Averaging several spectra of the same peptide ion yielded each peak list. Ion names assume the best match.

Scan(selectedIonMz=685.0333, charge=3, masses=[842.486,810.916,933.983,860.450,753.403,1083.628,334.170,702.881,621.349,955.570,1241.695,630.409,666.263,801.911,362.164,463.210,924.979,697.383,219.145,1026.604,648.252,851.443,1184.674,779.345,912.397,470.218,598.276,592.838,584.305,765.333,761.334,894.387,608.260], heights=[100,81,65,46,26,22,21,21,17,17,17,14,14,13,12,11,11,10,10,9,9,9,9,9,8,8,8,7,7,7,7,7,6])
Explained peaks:
- y5, 630.41
- y7 +PD, 842.49
- y8 +I, 955.57
- y9 +A, 1026.60
- y10 +G, 1083.63
- y11 +T, 1184.67
- y11++, 592.84
- y12 +G, 1241.70
- y12++, 621.35
- y13++ +Y, 702.88
- y14++ +T, 753.40
- y15++ +D, 810.92
- y16++ +V, 860.45
- y17++ +F, 933.98
- b3 +SVF, 334.17
- y15-H2O++, 801.91
- y16-H2O++, 851.44
- y17-H2O++, 924.98
- int. FVD, 362.16
- int. FVDT, 463.21
- int. PDKE, 470.22
Leading candidate: SVFVDTYGTGAIPDKEILK, probability 99%
Monoisotopic mass: 2052.0779 Da
Intensity explained: 84%
Cleavages seen: 12 of 18

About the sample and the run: The biological source of the sample is Zea mays. The technique used to fragment the peptides was CID.